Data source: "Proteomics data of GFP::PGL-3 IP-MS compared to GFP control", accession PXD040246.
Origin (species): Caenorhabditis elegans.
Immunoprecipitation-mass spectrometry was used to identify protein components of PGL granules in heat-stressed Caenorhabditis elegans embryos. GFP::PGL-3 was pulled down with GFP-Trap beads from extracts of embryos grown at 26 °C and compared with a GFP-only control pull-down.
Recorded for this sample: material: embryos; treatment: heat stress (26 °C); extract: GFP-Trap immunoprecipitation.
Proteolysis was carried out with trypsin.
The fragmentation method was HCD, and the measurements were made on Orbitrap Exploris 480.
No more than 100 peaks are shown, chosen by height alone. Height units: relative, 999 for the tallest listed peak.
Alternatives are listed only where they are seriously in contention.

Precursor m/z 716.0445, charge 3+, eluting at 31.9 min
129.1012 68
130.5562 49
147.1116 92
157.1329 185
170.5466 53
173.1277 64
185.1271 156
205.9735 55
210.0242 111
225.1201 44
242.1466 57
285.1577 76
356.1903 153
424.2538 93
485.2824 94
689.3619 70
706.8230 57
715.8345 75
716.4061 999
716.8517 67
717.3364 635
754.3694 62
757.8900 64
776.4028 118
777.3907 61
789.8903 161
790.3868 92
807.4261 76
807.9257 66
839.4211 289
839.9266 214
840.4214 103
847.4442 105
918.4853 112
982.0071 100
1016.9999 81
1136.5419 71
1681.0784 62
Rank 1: LAGNIVAANSVDDKTQAAM(+15.99)LK
Estimated probability: 0.90
Not ruled out: none found
Mods: oxidation on M19 | Molecular formula: C90H156N26O32S | Mass error: +0.8 ppm | Intensity explained: 35% | Bonds covered: 7 of 20 | Observed mass: 2145.112 Da | Order not shown by the fragments: L1-A2, A8-L20
Explained peaks: 839.4211 = y16++; 839.9266 = y16++ iso1; 157.1329 = a2; 789.8903 = y15++; 185.1271 = b2; 356.1903 = b4; 840.4214 = y16++ iso2; 147.1116 = y1; 790.3868 = y15++ iso1; 807.4261 = b9-NH3; 129.1012 = y1-H2O; 757.8900 = y15-CH4SO++; 754.3694 = y14++; 242.1466 = b3